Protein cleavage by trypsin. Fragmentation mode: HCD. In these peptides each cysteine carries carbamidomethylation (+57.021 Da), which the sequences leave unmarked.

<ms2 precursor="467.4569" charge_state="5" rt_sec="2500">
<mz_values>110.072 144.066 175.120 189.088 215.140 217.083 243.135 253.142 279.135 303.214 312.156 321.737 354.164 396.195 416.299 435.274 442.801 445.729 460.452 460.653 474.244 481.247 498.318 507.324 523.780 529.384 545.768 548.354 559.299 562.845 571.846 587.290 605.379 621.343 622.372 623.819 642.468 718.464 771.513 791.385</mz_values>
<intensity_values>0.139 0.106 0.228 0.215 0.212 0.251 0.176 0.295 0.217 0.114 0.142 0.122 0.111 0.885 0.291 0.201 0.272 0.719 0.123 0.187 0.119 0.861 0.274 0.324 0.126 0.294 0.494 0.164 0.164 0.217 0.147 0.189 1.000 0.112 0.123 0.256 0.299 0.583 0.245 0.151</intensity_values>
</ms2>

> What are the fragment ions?
175.120 -> y1 +R; 303.214 -> y2 +K; 416.299 -> y3 +L; 529.384 -> y4 +L; 642.468 -> y5 +L; 321.737 -> y5^2; 771.513 -> y6 +E; 442.801 -> y7^2 +L; 507.324 -> y8^2 +E; 571.846 -> y9^2 +E; 622.372 -> y10^2 +T; 791.385 -> b7; 396.195 -> b7^2; 445.729 -> b8^2 +V; 481.247 -> b9^2 +A; 545.768 -> b10^2 +E; 498.318 -> y8-H2O^2; 562.845 -> y9-H2O^2; 587.290 -> b11-H2O^2; 215.140 -> int EL-CO; 243.135 -> int EL; 312.156 -> int PVD; 110.072 -> imm. H

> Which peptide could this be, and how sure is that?
HGERPVDVAETEELELLLKR
Assignment confidence: 99%
Also possible: none close

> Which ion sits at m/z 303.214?
That's y2 at m/z 303.214, in other words the last 2 residues (KR), charge 1+.

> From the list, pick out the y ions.
y1, y2, y3, y4, y5, y6, y7, y8, y9 and y10.

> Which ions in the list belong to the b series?
b7, b8, b9 and b10.